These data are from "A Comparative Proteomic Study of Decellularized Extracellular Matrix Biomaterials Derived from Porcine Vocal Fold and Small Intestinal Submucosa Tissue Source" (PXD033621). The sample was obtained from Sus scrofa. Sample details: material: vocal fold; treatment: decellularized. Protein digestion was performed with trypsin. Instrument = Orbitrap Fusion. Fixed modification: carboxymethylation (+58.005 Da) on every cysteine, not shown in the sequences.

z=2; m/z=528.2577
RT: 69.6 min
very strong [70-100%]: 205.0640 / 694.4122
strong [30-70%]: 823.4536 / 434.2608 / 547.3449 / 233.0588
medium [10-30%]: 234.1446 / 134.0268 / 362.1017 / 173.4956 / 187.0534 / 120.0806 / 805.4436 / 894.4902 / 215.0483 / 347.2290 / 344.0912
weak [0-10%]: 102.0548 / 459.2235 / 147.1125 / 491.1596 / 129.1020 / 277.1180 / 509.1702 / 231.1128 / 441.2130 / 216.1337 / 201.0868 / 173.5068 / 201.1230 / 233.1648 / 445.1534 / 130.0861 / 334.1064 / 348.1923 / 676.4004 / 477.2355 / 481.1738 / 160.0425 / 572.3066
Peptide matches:
1. CAEFLSLSK	0.99
Calculated monoisotopic mass: 1054.5005 Da
Precursor mass error: +0.3 ppm
Share of listed intensity explained: 90%
Backbone bonds with an ion: 8 of 8
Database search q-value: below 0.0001
Order not shown by the fragments: none
Fragment annotation: 102.0548 (imm E), 120.0806 (imm F), 129.1020 (y1-H2O), 130.0861 (y1-NH3), 134.0268 (a1), 147.1125 (y1), 201.0868 (internal AE), 201.1230 (internal LS), 205.0640 (a2), 215.0483 (b2-H2O), 216.1337 (y2-H2O), 233.0588 (b2), 234.1446 (y2), 277.1180 (internal EF), 334.1064 (a3), 344.0912 (b3-H2O), 347.2290 (y3), 348.1923 (internal FLS), 362.1017 (b3), 434.2608 (y4), 477.2355 (internal EFLS), 481.1738 (a4), 491.1596 (b4-H2O), 509.1702 (b4), 547.3449 (y5), 676.4004 (y6-H2O), 694.4122 (y6), 805.4436 (y7-H2O), 823.4536 (y7), 894.4902 (y8)